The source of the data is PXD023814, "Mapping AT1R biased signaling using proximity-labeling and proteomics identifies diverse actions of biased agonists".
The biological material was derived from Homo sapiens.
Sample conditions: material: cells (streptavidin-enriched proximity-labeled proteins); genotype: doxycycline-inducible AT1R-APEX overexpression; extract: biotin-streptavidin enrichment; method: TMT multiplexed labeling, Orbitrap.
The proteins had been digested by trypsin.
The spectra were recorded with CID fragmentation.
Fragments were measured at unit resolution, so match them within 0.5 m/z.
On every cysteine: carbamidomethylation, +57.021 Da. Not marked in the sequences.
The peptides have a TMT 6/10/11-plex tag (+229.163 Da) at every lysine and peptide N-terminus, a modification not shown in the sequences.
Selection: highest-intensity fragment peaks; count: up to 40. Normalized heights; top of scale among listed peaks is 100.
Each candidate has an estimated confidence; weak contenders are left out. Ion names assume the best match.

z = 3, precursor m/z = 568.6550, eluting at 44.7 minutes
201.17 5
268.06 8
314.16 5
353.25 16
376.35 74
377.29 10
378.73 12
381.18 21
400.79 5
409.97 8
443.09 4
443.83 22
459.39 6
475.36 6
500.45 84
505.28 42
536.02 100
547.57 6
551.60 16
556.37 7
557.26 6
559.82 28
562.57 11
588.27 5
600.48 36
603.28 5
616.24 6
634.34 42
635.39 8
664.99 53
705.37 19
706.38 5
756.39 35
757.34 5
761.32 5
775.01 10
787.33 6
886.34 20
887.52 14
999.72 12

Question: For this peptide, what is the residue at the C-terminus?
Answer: Lysine (K).

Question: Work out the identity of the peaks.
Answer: 376.35: y1 +K | 505.28: y2 +E | 634.34: y3 +E | 705.37: y4 +A | 353.25: y4^2 | 409.97: y5^2 +L | 459.39: y6^2 +V | 551.60: y8^2 +IA | 603.28: b3 +EED | 787.33: b5 +IA | 886.34: b6 +V | 443.83: b6^2 | 999.72: b7 +L | 500.45: b7^2 | 536.02: b8^2 +A | 600.48: b9^2 +E | 664.99: b10^2 +E | 616.24: y3-H2O | 400.79: y5-H2O^2 | 377.29: y1 13C | 635.39: y3 13C | 706.38: y4 13C | 887.52: b6 13C

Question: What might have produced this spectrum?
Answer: EEDIAVLAEEK, probability 0.99

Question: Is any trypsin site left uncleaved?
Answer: The peptide contains none.

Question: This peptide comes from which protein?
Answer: WD repeat-containing protein 48 (WDR48, Q8TAF3), residues 628 to 638.

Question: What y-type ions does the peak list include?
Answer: y1, y2, y3, y4, y5, y6 and y8.